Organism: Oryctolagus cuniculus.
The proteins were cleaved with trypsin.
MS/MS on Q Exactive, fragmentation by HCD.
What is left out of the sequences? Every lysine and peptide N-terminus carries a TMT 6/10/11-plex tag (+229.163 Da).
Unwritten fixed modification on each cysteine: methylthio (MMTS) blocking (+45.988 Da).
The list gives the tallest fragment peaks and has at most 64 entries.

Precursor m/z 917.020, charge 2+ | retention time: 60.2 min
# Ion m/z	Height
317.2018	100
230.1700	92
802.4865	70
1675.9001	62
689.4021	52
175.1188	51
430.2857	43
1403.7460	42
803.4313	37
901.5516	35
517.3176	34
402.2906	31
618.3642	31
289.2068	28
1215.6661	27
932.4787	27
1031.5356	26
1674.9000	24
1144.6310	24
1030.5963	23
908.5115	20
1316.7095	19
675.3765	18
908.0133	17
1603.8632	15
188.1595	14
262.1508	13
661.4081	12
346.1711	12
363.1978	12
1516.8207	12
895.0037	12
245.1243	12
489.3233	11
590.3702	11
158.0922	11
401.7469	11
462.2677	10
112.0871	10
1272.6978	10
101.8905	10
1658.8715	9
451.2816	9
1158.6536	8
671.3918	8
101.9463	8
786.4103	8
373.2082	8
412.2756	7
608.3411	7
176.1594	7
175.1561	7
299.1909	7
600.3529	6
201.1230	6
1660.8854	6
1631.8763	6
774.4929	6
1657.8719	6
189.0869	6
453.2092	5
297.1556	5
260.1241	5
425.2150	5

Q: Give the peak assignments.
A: y1 +R 175.1188; y2 +S 262.1508; y3 +T 363.1978; y4 +V 462.2677; y7 +GGV 675.3765; y8 +Q 803.4313; y9 +E 932.4787; y11 +LV 1144.6310; y12++ +A 608.3411; y13 +T 1316.7095; y14 +S 1403.7460; y15 +I 1516.8207; b1 +S 317.2018; b2 +I 430.2857; b3 +S 517.3176; b4 +T 618.3642; b5 +A 689.4021; b6 +L 802.4865; b7 +V 901.5516; b8 +E 1030.5963; b9 +Q 1158.6536; b10 +G 1215.6661; b11 +G 1272.6978; y1-NH3 158.0922; y2-NH3 245.1243; y3-NH3 346.1711; y8-NH3 786.4103; b2-H2O 412.2756; b4-H2O 600.3529; b5-H2O 671.3918; a1 289.2068; a2 402.2906; a3 489.3233; a4 590.3702; a5 661.4081; a6 774.4929; parent-H2O++ 908.0133; parent-NH3++ 908.5115; internal ST 189.0869; internal IS 201.1230; internal STA 260.1241; internal ISTA 373.2082; immonium R-NH3 112.0871; whole tag 230.1700

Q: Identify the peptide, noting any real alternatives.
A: SISTALVEQGGVVTSR
Probability: 99%

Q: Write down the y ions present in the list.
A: y1, y2, y3, y4, y7, y8, y9, y11, y12, y13, y14 and y15.

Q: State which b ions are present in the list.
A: b1, b2, b3, b4, b5, b6, b7, b8, b9, b10 and b11.

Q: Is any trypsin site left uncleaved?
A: There are none.

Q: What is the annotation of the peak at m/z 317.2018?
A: The peak at m/z 317.2018 is the ion b1, which here means the first residue (S), charge 1+.